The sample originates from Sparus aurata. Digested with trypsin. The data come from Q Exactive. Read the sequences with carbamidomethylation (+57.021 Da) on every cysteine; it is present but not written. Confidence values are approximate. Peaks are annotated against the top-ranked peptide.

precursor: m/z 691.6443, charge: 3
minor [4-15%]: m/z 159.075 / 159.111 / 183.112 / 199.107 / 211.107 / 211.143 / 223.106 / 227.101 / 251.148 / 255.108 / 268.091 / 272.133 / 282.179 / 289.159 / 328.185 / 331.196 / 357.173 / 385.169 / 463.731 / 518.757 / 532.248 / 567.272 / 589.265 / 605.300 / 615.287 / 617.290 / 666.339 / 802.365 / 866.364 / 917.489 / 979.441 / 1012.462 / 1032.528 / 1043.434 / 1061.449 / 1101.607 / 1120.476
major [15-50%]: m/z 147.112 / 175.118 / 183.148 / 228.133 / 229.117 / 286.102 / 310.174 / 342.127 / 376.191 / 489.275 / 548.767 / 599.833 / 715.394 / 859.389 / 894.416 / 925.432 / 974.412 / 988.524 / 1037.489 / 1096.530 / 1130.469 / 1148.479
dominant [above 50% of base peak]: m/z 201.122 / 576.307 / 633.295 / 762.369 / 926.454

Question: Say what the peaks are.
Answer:
175.118  y1
289.159  y2
376.191  y3
489.275  y4
576.307  y5
762.369  y7
925.432  y8
1012.462  y9
979.441  y17++
272.133  b2
532.248  b4
633.295  b5
859.389  b7
974.412  b8
1061.449  b9
1148.479  b10
255.108  b2-NH3
615.287  b5-H2O
1043.434  b9-H2O
1130.469  b10-H2O
605.300  a5
1120.476  a10
183.112  internal SL-H2O
199.107  internal TP
201.122  internal SL
227.101  internal PE
342.127  internal PED

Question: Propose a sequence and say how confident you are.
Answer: DRPYTPEDSSYADSLSNR, 99%
Probably co-isolated: EVVQPYVQEYK [z=2] - y1 147.112, b2 229.117, y2 310.174, b3 328.185, y4 567.272, y5 666.339, y7 926.454